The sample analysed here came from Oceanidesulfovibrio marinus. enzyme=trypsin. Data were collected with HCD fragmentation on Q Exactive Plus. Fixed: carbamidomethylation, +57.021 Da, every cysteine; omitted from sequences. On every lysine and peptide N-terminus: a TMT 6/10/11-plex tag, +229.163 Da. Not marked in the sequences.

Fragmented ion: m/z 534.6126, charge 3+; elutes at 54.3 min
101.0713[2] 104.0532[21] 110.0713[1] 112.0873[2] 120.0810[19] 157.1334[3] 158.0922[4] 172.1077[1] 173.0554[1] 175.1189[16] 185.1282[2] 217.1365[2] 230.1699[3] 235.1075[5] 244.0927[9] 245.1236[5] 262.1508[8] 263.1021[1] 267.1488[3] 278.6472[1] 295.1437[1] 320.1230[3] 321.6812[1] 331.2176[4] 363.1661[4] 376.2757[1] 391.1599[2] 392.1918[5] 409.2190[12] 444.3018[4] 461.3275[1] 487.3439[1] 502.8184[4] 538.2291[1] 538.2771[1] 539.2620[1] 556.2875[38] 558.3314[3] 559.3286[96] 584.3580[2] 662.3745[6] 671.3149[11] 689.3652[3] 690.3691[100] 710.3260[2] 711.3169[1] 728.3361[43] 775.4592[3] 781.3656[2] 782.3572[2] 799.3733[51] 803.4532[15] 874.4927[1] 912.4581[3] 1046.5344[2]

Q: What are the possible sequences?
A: TLDMIAGDFFSR (99%)

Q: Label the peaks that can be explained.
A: 175.12 = y1, 262.15 = y2, 409.22 = y3, 556.29 = y4, 278.65 = y4^2+, 671.31 = y5, 728.34 = y6, 799.37 = y7, 912.46 = y8, 331.22 = b1, 444.30 = b2, 559.33 = b3, 690.37 = b4, 803.45 = b5, 874.49 = b6, 1046.53 = b8, 158.09 = y1-NH3, 245.12 = y2-NH3, 392.19 = y3-NH3, 538.28 = y4-H2O, 539.26 = y4-NH3, 710.33 = y6-H2O, 781.37 = y7-H2O, 662.37 = a4, 775.46 = a5, 157.13 = int IA-CO, 173.06 = int GD, 185.13 = int IA, 235.11 = int FS, 244.09 = int AGD, 263.10 = int DF, 267.15 = int FF-CO, 295.14 = int FF, 320.12 = int GDF, 391.16 = int AGDF, 104.05 = immonium M, 112.09 = immonium R-NH3, 120.08 = immonium F, 230.17 = whole tag

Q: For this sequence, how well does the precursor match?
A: Calculated m/z 534.6113 implies an error of +2.3 ppm.

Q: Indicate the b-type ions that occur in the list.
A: b1, b2, b3, b4, b5, b6 and b8.

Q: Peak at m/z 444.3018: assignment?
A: Ion: b2. m/z: 444.3018. Corresponds to the first 2 residues (TL), charge 1+.

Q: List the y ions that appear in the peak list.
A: y1, y2, y3, y4, y5, y6, y7 and y8.